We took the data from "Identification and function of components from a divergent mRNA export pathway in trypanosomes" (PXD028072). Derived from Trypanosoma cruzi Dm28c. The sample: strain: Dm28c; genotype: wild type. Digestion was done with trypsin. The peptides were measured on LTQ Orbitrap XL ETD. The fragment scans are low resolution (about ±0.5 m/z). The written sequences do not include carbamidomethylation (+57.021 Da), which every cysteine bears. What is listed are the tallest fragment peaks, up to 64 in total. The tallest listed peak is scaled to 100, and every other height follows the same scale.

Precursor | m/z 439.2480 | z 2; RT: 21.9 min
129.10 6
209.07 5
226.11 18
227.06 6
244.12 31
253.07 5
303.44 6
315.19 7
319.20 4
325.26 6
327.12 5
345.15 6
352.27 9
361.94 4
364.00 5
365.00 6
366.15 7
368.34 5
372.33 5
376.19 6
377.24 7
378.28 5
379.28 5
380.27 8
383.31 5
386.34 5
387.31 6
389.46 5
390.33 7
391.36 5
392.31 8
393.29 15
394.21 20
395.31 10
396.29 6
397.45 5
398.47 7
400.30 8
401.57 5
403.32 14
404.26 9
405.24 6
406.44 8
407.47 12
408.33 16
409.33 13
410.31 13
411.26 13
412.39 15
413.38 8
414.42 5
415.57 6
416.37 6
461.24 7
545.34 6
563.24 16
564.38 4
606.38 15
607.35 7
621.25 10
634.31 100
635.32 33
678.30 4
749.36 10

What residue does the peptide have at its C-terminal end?
Residue: lysine (K).

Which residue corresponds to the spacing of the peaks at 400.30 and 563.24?
Here the gap is 162.94, a match for tyrosine (Y) with its residue mass of 163.06.

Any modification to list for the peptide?
Negative.

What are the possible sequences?
SRGVYAPK (prob. 98%)

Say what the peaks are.
* 129.10 = y1-18
* 226.11 = b2-18 or y2-18
* 244.12 = y2 or b2
* 315.19 = y3
* 400.30 = b4
* 461.24 = y4-17
* 545.34 = b5-18
* 563.24 = b5
* 564.38 = b5 isotope
* 634.31 = y6
* 635.32 = y6 isotope